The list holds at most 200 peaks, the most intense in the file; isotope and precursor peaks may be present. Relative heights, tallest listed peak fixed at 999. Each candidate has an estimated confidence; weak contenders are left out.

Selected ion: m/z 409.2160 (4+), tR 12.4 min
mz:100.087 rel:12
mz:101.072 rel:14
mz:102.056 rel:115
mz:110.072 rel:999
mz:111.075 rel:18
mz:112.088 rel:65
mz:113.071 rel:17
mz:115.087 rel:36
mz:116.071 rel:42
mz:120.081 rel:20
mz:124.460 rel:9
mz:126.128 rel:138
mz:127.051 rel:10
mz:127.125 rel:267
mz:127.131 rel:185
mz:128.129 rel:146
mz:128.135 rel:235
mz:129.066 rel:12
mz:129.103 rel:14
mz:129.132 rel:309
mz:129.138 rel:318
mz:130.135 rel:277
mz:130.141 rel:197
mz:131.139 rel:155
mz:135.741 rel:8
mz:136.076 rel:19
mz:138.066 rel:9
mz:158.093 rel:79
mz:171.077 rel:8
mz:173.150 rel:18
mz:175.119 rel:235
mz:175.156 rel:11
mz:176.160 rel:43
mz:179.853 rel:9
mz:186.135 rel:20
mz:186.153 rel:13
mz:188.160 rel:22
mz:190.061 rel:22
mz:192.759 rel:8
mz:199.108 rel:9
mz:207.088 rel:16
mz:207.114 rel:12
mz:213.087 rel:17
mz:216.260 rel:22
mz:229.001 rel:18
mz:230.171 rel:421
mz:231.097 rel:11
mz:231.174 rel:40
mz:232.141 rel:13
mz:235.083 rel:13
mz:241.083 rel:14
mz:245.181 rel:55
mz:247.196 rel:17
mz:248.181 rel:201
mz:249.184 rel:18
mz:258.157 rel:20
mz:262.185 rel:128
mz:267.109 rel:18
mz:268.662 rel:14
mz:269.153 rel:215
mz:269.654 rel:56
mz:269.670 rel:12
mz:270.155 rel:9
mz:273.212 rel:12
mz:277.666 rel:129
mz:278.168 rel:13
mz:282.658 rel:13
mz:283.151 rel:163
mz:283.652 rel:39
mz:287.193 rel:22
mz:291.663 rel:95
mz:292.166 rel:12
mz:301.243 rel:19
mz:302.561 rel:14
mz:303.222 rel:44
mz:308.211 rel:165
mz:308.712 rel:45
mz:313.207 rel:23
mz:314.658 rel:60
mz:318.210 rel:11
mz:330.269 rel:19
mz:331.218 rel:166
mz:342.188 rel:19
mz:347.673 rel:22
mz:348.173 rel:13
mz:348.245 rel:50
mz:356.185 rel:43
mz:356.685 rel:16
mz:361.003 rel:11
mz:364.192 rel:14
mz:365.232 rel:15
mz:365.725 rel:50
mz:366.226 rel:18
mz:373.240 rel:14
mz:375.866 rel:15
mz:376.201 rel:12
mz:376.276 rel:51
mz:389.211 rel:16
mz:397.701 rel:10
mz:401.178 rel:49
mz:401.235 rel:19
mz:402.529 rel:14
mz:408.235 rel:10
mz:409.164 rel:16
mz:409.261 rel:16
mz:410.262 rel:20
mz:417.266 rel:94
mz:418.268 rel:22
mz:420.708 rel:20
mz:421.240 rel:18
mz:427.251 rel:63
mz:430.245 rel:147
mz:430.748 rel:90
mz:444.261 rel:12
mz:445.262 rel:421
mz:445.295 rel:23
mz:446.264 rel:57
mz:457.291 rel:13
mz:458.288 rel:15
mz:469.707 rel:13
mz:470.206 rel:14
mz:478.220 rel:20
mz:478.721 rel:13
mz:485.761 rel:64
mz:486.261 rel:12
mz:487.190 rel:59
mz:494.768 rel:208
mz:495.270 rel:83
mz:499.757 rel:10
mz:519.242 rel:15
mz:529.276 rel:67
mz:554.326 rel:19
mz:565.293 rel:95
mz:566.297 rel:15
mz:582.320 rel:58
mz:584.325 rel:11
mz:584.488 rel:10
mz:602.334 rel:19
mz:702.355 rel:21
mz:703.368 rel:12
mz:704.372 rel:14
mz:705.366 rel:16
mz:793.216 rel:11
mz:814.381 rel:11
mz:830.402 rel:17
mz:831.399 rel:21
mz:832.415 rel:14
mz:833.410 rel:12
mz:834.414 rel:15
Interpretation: (+229.16)-TNHEEDK(+229.16)M(+15.99)R
Confidence: secure
Alternative assignments: none
Mods: a TMT 6/10/11-plex tag on the N-terminus, a TMT 6/10/11-plex tag on K7 and oxidation on M8 | Elemental formula: C61[13C]8H114N18[15N]2O23S | Share of listed intensity explained: 64% | Bond coverage: 7 of 8 | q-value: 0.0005 | Protein: Nexilin (Nexn, Q7TPW1) | Location: 136-144 | Species: Mus musculus | Neutral mass: 1632.835 Da | Stretches of unproven order: K7-M8
Identified fragments: 102.056 imm(E), 110.072 imm(H), 111.075 imm(H) isotope, 112.088 imm(R-NH3), 126.128 tag reporter, 127.125 tag reporter, 127.131 tag reporter, 128.129 tag reporter, 128.135 tag reporter, 129.132 tag reporter, 129.138 tag reporter, 130.135 tag reporter, 130.141 tag reporter, 131.139 tag reporter, 158.093 y1-NH3+, 175.119 y1+, 230.171 tag ion, 231.174 tag ion isotope, 258.157 y2-CH4SO+, 267.109 int HE, 282.658 b3-H2O++, 283.151 b3-NH3++, 283.652 b3-NH3++ isotope, 291.663 b3++, 292.166 b3++ isotope, 303.222 a1+, 331.218 b1+, 347.673 b4-NH3++, 348.173 b4-NH3++ isotope, 356.185 b4++, 356.685 b4++ isotope, 389.211 y4-NH3++, 417.266 a2+, 418.268 a2+ isotope, 420.708 b5++, 427.251 b2-H2O+, 445.262 b2+, 446.264 b2+ isotope, 469.707 b6-NH3++, 470.206 b6-NH3++ isotope, 478.220 b6++, 478.721 b6++ isotope, 554.326 a3+, 565.293 b3-NH3+, 566.297 b3-NH3+ isotope, 582.320 b3+, 584.325 int EDK(+229.16)-H2O, 602.334 int EDK(+229.16)

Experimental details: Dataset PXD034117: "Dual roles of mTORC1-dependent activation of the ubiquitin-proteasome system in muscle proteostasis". Biological source: Mus musculus. Sample details: material: skeletal muscle. Proteolysis was carried out with trypsin. The mass spectrometer used for acquisition was Q Exactive HF.